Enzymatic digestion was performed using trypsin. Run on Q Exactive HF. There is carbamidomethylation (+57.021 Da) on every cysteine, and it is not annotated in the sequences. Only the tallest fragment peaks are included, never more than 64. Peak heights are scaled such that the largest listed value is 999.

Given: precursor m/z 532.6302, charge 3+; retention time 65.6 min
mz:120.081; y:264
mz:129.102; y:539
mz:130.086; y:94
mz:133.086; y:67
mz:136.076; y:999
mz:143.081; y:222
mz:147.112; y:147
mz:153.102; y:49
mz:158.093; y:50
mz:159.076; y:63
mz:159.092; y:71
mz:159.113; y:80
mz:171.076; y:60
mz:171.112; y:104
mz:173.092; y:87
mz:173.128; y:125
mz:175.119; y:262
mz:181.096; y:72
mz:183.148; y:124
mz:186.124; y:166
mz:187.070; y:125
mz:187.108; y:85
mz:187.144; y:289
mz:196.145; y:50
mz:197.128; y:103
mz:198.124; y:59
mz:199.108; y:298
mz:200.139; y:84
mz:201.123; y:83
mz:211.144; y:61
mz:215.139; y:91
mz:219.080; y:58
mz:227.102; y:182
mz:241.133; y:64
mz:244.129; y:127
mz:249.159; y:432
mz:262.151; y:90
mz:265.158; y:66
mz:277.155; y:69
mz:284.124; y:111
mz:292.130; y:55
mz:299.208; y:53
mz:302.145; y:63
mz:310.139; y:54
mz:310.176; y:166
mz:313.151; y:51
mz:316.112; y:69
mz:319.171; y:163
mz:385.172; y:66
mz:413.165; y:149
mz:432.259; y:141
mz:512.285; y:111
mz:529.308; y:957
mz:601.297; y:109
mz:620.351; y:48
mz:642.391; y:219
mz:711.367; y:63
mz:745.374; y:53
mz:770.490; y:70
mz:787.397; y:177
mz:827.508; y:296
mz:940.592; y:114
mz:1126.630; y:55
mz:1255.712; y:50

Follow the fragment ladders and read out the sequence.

Neutral precursor mass: 1594.869 Da, from m/z 532.6302 at charge 3+.

y series read C-terminus first; origin at water plus a proton (19.018):
y1 175.119: +156.101 = R
y2 262.151: +87.032 = S
y3 319.171: +57.020 = G
y4 432.259: +113.088 = L/I
y5 529.308: +97.049 = P
y6 642.391: +113.083 = L/I
y7 770.490: +128.099 = K
y8 827.508: +57.018 = G
y9 940.592: +113.084 = L/I
y? 1255.712: +315.120 = a gap that could be E + W
From the final y ion to the full peptide (MH+): 340.16 = an unresolved gap

Reading the b ions from the N-terminus, with a proton (1.007) as the start:
b2 143.081: +142.074 = a gap consistent with A + A
b3 244.129: +101.048 = T

From b 244.129, y 1255.712 and the neutral mass: 97.04 = P

What the steps support is [gap 142.074]TP[gap 315.120]LGKLPLGSR; they leave the rest open. Any L could be I.

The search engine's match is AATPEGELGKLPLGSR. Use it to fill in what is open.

AA accounts for the 142.074 gap (calc. 142.074).
EGE accounts for the 315.120 gap (calc. 315.107).
Its calculated mass is 1594.868 Da, and the precursor gives 1594.869.

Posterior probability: 99%
Annotation: b2 = 143.081 | y1-NH3 = 158.093 | y1 = 175.119 | b3 = 244.129 | y2 = 262.151 | y5 2+ = 265.158 | internal-PEG = 284.124 | internal-LGK = 299.208 | y3-NH3 = 302.145 | internal-EGE = 316.112 | y3 = 319.171 | internal-TPEG = 385.172 | internal-PEGE = 413.165 | y4 = 432.259 | y5-NH3 = 512.285 | y5 = 529.308 | y6 = 642.391 | y7 = 770.490 | y8 = 827.508 | y9 = 940.592 | y12 = 1255.712